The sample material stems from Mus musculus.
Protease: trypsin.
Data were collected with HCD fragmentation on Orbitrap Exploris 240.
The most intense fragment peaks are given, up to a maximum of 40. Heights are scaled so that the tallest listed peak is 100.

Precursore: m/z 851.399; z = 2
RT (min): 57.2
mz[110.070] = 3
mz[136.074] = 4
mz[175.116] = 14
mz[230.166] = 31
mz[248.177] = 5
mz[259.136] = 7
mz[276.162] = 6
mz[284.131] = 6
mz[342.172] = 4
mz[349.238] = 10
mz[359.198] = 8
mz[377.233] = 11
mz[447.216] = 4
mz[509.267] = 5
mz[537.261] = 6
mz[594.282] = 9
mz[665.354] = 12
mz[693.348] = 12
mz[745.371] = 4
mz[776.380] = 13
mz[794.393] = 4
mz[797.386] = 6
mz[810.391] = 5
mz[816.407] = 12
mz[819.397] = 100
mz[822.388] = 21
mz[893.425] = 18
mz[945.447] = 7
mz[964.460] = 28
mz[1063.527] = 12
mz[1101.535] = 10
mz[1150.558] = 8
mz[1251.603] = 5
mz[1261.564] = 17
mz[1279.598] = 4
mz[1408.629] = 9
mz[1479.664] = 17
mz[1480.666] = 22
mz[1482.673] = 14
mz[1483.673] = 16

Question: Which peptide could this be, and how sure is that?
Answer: [+229.1629]-FC[+57.0215]GVEAAVSEM[+15.9949]TR, firm, 99%

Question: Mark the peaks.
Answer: 175.12 -> y1, 230.17 -> whole tag, 259.14 -> y2-NH3, 276.16 -> y2, 349.24 -> a1, 359.20 -> y3-CH4SO, 377.23 -> b1, 509.27 -> a2, 537.26 -> b2, 594.28 -> b3, 665.35 -> a4, 693.35 -> b4, 745.37 -> y7-CH4SO, 794.39 -> a5, 816.41 -> y8-CH4SO, 819.40 -> precursor-CH4SO++, 822.39 -> b5, 893.43 -> b6, 945.45 -> y9-CH4SO, 964.46 -> b7, 1063.53 -> b8, 1101.54 -> y11-CH4SO, 1150.56 -> b9, 1251.60 -> a10, 1261.56 -> y12-CH4SO, 1279.60 -> b10, 1408.63 -> b11-H2O

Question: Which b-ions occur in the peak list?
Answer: b1, b2, b3, b4, b5, b6, b7, b8, b9 and b10.

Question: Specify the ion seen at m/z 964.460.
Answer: The peak at m/z 964.460 is assigned to b7, which represents the first 7 residues (FCGVEAA), charge 1+.

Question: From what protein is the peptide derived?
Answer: Phosphoserine phosphatase (Psph, Q99LS3), residues 37 to 49.

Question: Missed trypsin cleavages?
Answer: It has none.